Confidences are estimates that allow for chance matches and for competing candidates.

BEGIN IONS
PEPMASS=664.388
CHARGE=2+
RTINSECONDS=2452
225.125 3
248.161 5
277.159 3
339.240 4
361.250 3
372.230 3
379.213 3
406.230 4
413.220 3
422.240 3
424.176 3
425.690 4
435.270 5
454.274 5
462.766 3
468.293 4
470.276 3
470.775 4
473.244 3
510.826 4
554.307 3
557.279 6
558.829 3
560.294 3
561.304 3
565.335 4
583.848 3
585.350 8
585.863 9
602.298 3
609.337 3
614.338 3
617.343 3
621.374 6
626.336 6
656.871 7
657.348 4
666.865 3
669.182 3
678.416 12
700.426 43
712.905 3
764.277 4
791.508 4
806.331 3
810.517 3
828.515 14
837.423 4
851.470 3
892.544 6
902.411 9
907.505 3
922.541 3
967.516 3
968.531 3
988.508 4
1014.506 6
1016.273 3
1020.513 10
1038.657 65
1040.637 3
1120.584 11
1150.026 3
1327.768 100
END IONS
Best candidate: SAMPLKPELITK
Estimated probability: 99%
Modifications: none
Formula: C60H106N14O17S
Calculated monoisotopic mass: 1326.7581 Da
Bonds covered: 6 of 11
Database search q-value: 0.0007
Observed mass: 1326.761 Da
Residues whose order the peaks leave open: S1-A2, P4-L5, P7-L9, T11-K12
Matched peaks: y2 248.161; int PLK 339.240; y3 361.250; int AMPL 413.220; int MPLK 470.276; y9-H2O++ 510.826; int PLKPE 565.335; y10++ 585.350; int PLKPEL 678.416; y6 700.426; y7-H2O 810.517; y7 828.515; b8-NH3 837.423; b9 967.516; y9 1038.657; prec 1327.768

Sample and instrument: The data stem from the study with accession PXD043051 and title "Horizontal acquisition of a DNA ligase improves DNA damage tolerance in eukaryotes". The material is from Adineta vaga. Conditions of this sample: material: whole animal soluble protein extract. For digestion, trypsin was used. Tandem mass spectra were obtained on timsTOF Pro.